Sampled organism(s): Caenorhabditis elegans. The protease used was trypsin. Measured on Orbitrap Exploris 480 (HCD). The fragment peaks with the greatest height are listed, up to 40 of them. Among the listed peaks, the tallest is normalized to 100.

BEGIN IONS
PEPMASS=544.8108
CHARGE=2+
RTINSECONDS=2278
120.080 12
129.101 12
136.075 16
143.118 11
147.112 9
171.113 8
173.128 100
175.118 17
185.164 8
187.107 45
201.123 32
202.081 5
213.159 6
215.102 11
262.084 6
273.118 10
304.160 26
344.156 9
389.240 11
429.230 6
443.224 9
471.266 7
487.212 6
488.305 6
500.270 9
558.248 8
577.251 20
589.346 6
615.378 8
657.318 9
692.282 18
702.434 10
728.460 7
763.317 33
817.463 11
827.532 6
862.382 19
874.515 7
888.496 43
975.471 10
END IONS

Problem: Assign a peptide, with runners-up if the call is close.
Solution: SLADTIVIEK
Assignment confidence: almost certain, 99%

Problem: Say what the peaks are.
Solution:
m/z 147.11: y1
m/z 389.24: y3
m/z 488.31: y4
m/z 702.43: y6
m/z 817.46: y7
m/z 888.50: y8
m/z 201.12: b2
m/z 129.10: y1-H2O
m/z 173.13: a2
m/z 429.23: internal DTIV

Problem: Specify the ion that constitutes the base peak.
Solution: The ion at m/z 173.128 is a2, corresponding to the first 2 residues (SL), charge 1+, minus CO.

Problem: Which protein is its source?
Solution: Non-specific serine/threonine protein kinase (CELE_R10H10.7, Q19378), residues 420 to 429.

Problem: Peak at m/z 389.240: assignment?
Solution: m/z 389.240 is labelled y3, which refers to the last 3 residues (IEK), charge 1+.

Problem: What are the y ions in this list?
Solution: y1, y3, y4, y6, y7 and y8.